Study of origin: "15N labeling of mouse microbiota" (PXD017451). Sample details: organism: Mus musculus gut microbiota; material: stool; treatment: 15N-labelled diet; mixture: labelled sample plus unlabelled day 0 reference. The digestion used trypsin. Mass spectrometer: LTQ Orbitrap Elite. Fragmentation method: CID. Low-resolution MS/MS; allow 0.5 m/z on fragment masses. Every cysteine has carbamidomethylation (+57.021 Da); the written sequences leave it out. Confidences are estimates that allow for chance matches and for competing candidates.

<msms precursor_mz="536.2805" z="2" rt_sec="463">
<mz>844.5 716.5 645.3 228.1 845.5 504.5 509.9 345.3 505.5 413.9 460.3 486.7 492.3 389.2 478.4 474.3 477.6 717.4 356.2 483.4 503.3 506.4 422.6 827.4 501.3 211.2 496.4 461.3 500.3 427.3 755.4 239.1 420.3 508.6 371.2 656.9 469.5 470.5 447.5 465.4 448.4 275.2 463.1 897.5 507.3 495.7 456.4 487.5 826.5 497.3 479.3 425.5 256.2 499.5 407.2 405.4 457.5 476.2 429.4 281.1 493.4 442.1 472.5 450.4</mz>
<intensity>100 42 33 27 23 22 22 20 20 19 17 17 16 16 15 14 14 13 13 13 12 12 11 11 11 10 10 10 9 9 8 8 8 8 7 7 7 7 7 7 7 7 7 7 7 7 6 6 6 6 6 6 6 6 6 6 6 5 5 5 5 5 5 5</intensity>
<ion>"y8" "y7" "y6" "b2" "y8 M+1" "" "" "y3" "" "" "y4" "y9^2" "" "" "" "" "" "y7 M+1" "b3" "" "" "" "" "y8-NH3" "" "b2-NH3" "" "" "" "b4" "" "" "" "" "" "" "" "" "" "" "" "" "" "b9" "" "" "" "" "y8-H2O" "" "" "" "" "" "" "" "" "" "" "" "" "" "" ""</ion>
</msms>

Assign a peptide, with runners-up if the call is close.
{"VQQANADGIR": "secure, 99%"}

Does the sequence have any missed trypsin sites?
No missed sites.